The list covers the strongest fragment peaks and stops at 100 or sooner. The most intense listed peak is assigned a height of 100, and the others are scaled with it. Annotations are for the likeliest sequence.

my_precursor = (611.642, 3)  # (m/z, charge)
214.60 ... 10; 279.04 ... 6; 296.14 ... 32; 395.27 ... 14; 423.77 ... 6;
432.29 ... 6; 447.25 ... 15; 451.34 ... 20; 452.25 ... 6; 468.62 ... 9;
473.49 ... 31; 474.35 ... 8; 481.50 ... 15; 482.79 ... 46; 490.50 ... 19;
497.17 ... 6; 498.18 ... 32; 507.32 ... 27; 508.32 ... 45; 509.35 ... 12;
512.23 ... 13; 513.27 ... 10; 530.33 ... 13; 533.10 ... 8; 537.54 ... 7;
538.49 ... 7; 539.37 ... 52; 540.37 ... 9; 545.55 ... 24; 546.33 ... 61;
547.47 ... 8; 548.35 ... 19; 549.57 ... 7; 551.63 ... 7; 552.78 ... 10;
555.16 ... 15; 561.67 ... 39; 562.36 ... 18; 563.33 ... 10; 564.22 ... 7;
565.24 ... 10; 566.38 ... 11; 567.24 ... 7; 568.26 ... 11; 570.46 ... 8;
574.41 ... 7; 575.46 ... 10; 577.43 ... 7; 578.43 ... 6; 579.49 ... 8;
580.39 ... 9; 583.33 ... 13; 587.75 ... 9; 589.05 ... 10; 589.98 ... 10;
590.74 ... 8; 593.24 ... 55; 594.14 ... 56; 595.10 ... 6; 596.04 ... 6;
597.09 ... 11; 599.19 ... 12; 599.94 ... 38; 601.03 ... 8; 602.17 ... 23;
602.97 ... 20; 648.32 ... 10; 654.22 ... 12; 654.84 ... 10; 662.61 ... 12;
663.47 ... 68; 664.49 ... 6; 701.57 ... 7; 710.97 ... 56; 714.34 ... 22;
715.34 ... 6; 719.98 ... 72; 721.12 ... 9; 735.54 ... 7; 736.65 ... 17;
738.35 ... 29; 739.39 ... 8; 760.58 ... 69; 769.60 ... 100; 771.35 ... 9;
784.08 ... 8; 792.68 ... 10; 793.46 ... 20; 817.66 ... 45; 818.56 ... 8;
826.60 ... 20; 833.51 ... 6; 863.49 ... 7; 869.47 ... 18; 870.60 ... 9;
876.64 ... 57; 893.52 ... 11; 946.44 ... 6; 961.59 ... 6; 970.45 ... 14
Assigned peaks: 296.14: y2+, 395.27: y3+, 482.79: b6++, 508.32: y4+, 509.35: y4+ isotope, 539.37: b7-H2O++, 548.35: b7++, 648.32: b3+, 663.47: b9++, 710.97: b10-H2O++, 719.98: b10++, 735.54: b4+, 738.35: y6+, 739.39: y6+ isotope, 760.58: b11-H2O++, 769.60: b11++, 817.66: b12-H2O++, 826.60: b12++, 863.49: b5+, 869.47: y7+, 870.60: y7+ isotope, 970.45: y8+
Suggested sequence: (tmtpro)-DLDSQTMMVLVNY - high, 90%
PTMs: a TMTpro tag on the N-terminus | Chemical formula: C73[13C]7H130N16[15N]2O26S2 | Backbone bonds with an ion: 9 of 12 | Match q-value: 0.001 | Protein: Alpha-1-antichymotrypsin (SERPINA3, P01011) | Location: 198-210 | Precursor neutral mass: 1831.904 Da | Termini: one end was not made by the enzyme

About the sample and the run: Species of origin: Homo sapiens. Recorded for this sample: material: retina (macular punch inferior to fovea); mixed in multiplex: post-mortem interval 12 h and 18 h, 7 donors; fraction: high pH fraction 23% acetonitrile. Digestion: trypsin. How were the spectra acquired? On Orbitrap Eclipse, using CID. Fragments were measured at unit resolution, so match them within 0.5 m/z.